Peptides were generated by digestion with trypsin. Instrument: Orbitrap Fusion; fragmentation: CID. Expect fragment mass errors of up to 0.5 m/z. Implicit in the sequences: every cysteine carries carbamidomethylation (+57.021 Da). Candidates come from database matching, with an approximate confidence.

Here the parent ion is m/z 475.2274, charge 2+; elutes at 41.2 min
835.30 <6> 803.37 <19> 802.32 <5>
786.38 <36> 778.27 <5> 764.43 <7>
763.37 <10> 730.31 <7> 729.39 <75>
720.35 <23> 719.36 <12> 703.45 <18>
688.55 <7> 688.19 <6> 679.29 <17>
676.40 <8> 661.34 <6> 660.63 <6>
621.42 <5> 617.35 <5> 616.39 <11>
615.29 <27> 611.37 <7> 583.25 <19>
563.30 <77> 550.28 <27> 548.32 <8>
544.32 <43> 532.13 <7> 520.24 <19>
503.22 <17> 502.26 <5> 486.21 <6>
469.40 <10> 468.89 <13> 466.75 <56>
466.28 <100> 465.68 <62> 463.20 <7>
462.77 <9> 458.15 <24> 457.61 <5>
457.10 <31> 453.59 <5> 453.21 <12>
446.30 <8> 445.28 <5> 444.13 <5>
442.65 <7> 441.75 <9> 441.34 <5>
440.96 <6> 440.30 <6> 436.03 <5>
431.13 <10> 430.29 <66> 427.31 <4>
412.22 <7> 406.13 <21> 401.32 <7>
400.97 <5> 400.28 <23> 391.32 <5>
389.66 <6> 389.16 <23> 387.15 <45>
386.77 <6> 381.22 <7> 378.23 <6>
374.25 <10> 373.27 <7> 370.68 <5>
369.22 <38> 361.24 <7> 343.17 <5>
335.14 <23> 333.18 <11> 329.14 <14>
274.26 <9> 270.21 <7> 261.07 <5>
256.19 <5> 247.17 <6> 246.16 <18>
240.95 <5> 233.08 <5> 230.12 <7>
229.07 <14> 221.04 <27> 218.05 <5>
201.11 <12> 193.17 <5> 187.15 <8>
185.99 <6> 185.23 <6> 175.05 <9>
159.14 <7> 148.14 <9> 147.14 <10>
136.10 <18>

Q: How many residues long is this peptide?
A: 8 amino acid residues.

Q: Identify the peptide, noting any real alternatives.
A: YGNANPWK, probability 0.99

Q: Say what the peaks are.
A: 147.14: y1 | 159.14: imm(W) | 193.17: a2 | 221.04: b2 | 333.18: y2 | 335.14: b3 | 378.23: a4 | 389.16: b4-NH3 | 406.13: b4 | 412.22: y3-H2O | 430.29: y3 | 431.13: y3+i | 466.28: p-H2O^2 | 502.26: b5-H2O | 503.22: b5-NH3 | 520.24: b5 | 544.32: y4 | 615.29: y5 | 616.39: y5+i | 729.39: y6 | 730.31: y6+i | 786.38: y7 | 803.37: b7